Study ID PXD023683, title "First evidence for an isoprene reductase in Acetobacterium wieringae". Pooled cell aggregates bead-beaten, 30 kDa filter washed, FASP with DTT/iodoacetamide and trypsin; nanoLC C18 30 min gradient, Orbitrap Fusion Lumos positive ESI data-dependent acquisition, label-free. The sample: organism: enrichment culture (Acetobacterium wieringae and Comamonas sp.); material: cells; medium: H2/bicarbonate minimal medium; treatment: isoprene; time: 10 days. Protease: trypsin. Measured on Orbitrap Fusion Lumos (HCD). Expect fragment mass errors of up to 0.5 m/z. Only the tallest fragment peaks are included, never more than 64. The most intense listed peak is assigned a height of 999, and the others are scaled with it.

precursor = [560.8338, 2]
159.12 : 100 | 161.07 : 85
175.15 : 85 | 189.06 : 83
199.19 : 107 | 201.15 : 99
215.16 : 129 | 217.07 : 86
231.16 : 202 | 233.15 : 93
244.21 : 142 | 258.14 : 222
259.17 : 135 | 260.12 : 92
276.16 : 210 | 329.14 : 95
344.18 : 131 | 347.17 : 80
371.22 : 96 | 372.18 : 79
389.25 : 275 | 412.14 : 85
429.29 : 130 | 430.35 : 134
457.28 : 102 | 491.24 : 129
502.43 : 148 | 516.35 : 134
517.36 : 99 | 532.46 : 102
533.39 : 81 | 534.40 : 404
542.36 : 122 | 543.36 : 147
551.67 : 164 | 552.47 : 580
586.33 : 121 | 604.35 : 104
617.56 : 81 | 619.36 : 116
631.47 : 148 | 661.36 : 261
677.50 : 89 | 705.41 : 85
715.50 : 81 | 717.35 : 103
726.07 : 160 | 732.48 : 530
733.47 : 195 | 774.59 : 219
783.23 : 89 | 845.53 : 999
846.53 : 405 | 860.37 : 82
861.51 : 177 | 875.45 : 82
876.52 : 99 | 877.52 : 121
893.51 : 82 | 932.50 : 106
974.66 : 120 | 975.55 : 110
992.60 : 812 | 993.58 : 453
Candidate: KFLTEILEK (99%)
Molecular formula: C53H89N11O15
Monoisotopic mass: 1119.6540 Da
Mass error: -0.8 ppm
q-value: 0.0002
Order taken from the database: I6-E8
Fragment annotation:
y4+	502.43
y5+	631.47
y6+	732.48
y7+	845.53
y8+	992.60
b5+	619.36
b8+	974.66
b2-H2O+ or y2-H2O+	258.14
y2+ or b2+	276.16
y3-H2O+ or b3-H2O+	371.22
y3+ or b3+	389.25
b6-NH3+ or y6-NH3+	715.50
y6+ M+1	733.47
y7+ M+1	846.53
y8+ M+1	993.58